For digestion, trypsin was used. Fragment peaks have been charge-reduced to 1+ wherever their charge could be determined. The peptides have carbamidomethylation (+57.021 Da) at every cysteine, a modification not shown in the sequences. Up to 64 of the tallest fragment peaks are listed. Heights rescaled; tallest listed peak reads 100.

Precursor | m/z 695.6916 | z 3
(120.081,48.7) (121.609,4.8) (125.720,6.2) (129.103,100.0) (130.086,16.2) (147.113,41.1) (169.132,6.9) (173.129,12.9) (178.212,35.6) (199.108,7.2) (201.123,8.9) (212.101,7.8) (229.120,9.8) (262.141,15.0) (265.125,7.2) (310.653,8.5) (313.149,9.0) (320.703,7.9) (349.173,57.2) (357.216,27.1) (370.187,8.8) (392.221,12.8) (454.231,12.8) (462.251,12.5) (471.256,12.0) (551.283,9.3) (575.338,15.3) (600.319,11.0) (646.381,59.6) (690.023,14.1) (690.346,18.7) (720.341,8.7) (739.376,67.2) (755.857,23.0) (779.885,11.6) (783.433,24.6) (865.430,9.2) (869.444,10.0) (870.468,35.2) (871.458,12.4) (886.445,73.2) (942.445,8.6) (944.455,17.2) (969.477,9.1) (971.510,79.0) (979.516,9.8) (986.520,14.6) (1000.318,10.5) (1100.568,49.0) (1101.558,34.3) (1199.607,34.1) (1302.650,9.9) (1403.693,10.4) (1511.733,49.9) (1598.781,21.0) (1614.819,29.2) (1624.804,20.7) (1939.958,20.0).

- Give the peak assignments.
  120.081  immonium F
129.103  y1-H2O
130.086  y1-NH3
147.113  y1
173.129  int IS-CO
201.123  int IS
212.101  int NP
229.120  int LD
262.141  y2
349.173  y3
357.216  b3
370.187  b7^2
392.221  y7^2
454.231  b4-NH3
462.251  y4
471.256  b4
551.283  b5-NH3
575.338  y5
600.319  y11^2
646.381  y6
690.023  precursor-NH3^3
720.341  b13^2
739.376  b7
755.857  b14^2
783.433  y7
870.468  y8
886.445  b8
971.510  y9
1100.568  y10
1199.607  y11
1302.650  b12
1403.693  y13
1614.819  y15
1939.958  y18-NH3

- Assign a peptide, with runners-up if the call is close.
  KLDNPNGFVETSHAIISDK
Conf.: 99%
Runners-up: none close

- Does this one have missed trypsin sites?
  Count: 1. Location: after K1.

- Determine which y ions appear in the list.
  y1, y2, y3, y4, y5, y6, y7, y8, y9, y10, y11, y13 and y15.

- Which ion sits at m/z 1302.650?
  You are looking at b12 at m/z 1302.650, which corresponds to the first 12 residues (KLDNPNGFVETS), charge 1+.